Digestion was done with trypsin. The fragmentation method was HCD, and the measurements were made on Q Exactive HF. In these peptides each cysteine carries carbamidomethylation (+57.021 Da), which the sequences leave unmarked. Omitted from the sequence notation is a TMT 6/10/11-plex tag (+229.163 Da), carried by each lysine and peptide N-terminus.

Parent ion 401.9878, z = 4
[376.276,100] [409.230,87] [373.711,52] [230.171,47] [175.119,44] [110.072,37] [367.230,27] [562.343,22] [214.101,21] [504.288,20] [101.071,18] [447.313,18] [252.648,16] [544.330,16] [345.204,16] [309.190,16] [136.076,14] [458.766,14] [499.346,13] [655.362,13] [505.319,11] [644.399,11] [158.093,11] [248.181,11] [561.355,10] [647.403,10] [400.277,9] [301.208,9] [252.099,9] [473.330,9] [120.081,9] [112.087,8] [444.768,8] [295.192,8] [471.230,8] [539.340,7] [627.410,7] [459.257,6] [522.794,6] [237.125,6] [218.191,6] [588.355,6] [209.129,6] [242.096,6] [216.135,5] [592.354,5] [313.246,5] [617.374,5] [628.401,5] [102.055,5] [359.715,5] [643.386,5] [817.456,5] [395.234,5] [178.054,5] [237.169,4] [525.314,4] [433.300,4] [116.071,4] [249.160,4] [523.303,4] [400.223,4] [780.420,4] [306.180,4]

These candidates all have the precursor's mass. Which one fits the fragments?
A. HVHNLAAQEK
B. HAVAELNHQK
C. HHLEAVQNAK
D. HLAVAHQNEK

Answer C: HHLEAVQNAK. Matches (b and y ions) = 4 for A, 2 for B, 14 for C and 3 for D.

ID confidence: confident, 99%
Fragment matches:
101.07 Imm-Q
102.06 Imm-E
110.07 Imm-H
230.17 tag ion
252.65 b2++
306.18 b6+++
309.19 b3++
367.23 b1
373.71 b4++
376.28 y1
400.22 b5-H2O++
409.23 b5++
447.31 y2
458.77 b6++
504.29 b2
522.79 b7++
544.33 y3-NH3
561.36 y3
617.37 b3
817.46 b5